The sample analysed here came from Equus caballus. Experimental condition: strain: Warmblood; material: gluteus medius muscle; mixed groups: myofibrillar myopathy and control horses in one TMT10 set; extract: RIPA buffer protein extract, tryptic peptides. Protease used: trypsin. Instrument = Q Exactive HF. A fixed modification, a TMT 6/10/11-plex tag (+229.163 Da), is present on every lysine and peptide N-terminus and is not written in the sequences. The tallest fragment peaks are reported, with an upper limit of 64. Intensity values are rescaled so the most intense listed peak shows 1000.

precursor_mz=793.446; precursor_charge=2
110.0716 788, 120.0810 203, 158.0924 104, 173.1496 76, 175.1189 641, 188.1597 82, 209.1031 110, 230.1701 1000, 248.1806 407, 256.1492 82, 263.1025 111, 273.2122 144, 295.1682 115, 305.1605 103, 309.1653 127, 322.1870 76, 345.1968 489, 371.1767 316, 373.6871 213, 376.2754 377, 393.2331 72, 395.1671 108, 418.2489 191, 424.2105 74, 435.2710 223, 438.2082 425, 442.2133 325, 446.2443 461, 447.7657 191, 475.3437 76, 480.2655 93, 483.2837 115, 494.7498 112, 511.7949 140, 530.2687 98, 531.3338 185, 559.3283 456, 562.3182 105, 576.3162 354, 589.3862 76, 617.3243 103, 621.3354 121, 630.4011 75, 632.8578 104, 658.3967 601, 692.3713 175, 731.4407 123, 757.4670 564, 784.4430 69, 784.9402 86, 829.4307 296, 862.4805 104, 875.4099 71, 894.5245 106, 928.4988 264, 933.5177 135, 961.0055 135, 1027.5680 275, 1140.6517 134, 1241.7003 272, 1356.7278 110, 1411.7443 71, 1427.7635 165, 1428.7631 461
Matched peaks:
tag ion 230.1701
imm. H 110.0716
y1 175.1189
b4 658.3967
b5 757.4670
b1 345.1968
b2 446.2443
b3 559.3283
b9²⁺ 576.3162
y7 829.4307
y9 1027.5680
y11 1241.7003
y8 928.4988
y3 435.2710
imm. F 120.0810
b6²⁺ 447.7657
a2 418.2489
a3 531.3338
y6 692.3713
b8²⁺ 511.7949
y10 1140.6517
y5 621.3354
b7²⁺ 483.2837
int HA 209.1031
int HAGE 395.1671
b6 894.5245
y10-NH3²⁺ 562.3182
b10²⁺ 632.8578
y1-NH3 158.0924
y2-NH3 305.1605
precursor-NH3²⁺ 784.9402
y2 322.1870
a4 630.4011
precursor-H2O²⁺ 784.4430
Candidate: DTIVVHAGELFR (prob. 99%)
Modifications: only the fixed ones
Formula: C69[13C]4H117N18[15N]O20
Theoretical neutral mass: 1584.8827 Da
Explained intensity: 65%
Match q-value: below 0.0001
Protein match: Titin (TTN, A0A5F5PKC5)
Residues: 23441-23452
Measured neutral mass: 1584.877 Da
Residues the ladder does not order: none